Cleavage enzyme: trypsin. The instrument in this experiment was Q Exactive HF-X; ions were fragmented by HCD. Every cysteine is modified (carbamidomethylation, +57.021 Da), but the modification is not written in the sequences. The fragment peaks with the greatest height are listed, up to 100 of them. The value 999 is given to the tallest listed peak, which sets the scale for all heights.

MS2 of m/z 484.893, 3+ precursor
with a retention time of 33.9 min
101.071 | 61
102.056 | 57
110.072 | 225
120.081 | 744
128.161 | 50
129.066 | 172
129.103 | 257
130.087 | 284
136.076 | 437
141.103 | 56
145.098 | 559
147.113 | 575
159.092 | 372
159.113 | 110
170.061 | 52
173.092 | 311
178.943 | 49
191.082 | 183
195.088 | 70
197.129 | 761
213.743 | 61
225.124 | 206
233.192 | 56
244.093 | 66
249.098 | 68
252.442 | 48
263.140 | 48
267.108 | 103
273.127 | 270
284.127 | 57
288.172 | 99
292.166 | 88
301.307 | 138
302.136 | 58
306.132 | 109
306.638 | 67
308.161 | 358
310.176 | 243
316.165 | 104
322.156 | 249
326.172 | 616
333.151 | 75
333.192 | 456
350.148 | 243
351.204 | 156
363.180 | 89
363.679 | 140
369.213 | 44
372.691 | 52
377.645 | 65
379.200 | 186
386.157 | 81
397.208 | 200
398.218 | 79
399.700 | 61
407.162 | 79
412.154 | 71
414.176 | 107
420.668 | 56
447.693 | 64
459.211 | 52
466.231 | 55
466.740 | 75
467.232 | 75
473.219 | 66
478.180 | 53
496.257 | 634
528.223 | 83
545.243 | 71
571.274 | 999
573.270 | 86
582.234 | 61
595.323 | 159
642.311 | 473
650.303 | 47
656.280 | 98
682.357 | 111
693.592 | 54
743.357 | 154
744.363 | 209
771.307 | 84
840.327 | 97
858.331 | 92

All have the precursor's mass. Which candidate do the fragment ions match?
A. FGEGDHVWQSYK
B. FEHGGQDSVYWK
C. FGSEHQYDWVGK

Choose B, FEHGGQDSVYWK. b and y ions that find a matching peak: 4 for A, 11 for B and 1 for C.

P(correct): 99%
Labelled peaks:
| m/z | ion |
|---|---|
| 101.071 | imm Q |
| 102.056 | imm E |
| 110.072 | imm H |
| 120.081 | imm F |
| 129.103 | y1-H2O+ |
| 130.087 | y1-NH3+ |
| 136.076 | imm Y |
| 147.113 | y1+ |
| 159.092 | imm W |
| 284.127 | int(DSV-H2O) |
| 302.136 | int(DSV) |
| 316.165 | y2-NH3+ |
| 333.192 | y2+ |
| 377.645 | b7-NH3++ |
| 386.157 | b7++ |
| 414.176 | b3+ |
| 420.668 | b8-H2O++ |
| 496.257 | y3+ |
| 528.223 | b5+ |
| 595.323 | y4+ |
| 656.280 | b6+ |
| 682.357 | y5+ |
| 771.307 | b7+ |
| 840.327 | b8-H2O+ |
| 858.331 | b8+ |